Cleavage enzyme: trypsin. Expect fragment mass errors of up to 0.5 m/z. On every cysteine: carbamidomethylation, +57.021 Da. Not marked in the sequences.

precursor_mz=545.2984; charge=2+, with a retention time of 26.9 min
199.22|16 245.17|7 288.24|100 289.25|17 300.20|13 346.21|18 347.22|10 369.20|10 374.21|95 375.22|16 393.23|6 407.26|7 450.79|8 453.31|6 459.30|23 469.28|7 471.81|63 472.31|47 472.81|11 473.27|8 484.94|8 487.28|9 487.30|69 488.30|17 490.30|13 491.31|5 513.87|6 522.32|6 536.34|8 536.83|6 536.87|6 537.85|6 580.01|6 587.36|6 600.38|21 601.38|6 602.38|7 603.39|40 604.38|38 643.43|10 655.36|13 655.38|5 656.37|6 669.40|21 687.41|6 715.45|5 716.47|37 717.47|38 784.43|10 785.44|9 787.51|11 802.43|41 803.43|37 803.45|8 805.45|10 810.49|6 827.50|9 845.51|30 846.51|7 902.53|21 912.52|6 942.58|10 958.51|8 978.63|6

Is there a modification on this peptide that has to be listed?
Nope.

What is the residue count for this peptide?
The peptide is 11 residues long.

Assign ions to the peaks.
| m/z | ion |
|---|---|
| 288.24 | y2 +LR |
| 375.22 | y3 +S |
| 490.30 | y4 +D |
| 603.39 | y5 +L |
| 716.47 | y6 +I |
| 374.21 | b5 |
| 487.30 | b6 +I |
| 600.38 | b7 +L |
| 715.45 | b8 +D |
| 802.43 | b9 +S |
| 469.28 | b6-H2O |
| 784.43 | b9-H2O |
| 346.21 | a5 |
| 459.30 | a6 |
| 687.41 | a8 |
| 472.31 | y4-H2O or y9-H2O 2+ |
| 536.34 | parent-H2O 2+ |
| 488.30 | b6 isotope |
| 491.31 | y4 isotope |
| 601.38 | b7 isotope |

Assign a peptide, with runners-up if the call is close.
{"AGTGSILDSLR": "secure"}

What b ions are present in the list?
b5, b6, b7, b8 and b9.

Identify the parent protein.
UDP-N-acetylglucosamine transferase subunit ALG13 (ALG13, P53178), residues 118 to 128.

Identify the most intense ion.
The signal at m/z 288.24 corresponds to y2, namely the last 2 residues (LR), charge 1+.

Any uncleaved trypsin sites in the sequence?
Zero missed sites.